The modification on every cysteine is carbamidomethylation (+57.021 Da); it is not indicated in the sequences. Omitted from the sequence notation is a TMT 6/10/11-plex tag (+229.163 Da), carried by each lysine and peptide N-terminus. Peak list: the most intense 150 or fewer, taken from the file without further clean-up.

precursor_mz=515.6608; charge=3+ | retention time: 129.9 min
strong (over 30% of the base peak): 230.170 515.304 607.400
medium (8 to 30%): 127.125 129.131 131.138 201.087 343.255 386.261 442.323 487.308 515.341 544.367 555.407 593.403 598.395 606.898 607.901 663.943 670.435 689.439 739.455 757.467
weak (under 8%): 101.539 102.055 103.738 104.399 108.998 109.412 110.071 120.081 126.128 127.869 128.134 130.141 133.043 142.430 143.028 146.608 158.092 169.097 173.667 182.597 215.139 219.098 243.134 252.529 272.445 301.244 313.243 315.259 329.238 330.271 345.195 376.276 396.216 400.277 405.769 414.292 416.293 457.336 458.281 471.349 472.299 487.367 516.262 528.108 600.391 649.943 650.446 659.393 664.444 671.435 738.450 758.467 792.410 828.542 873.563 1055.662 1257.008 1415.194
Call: LVLDSVKLEA (prob. 99%)
Elemental formula: C65[13C]8H127N13[15N]2O20; Calculated monoisotopic mass: 1543.9591 Da; Share of listed intensity explained: 61%; From protein: Tubulin-specific chaperone A (TBCA, A0ABI7YUD5); Position in protein: 99-108; Precursor neutral mass: 1543.961 Da
Fragment matches:
imm(E): 102.055
reporter: 126.128
reporter: 127.125
reporter: 128.134
reporter: 129.131
reporter: 130.141
reporter: 131.138
y2-H2O: 201.087
LE-CO internal: 215.139
y2: 219.098
whole tag: 230.170
LE internal: 243.134
a1: 315.259
b1: 343.255
b2: 442.323
VK internal: 457.336
KL internal: 471.349
SVK internal: 544.367
b3: 555.407
b7-H2O 2+: 598.395
KLE internal: 600.391
b7 2+: 607.400
b7 2+ isotope: 607.901
DSVK internal: 659.393
b8 2+: 663.943
b8 2+ isotope: 664.444
b4: 670.435
b4 isotope: 671.435
y4: 689.439
b5-H2O: 739.455
b5: 757.467
b5 isotope: 758.467

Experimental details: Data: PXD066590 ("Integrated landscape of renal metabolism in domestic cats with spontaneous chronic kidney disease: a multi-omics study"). The analysed material came from Felis catus. Experimental condition: material: kidney medulla. Proteins were cut into peptides with trypsin. Which instrument? Orbitrap Fusion Lumos.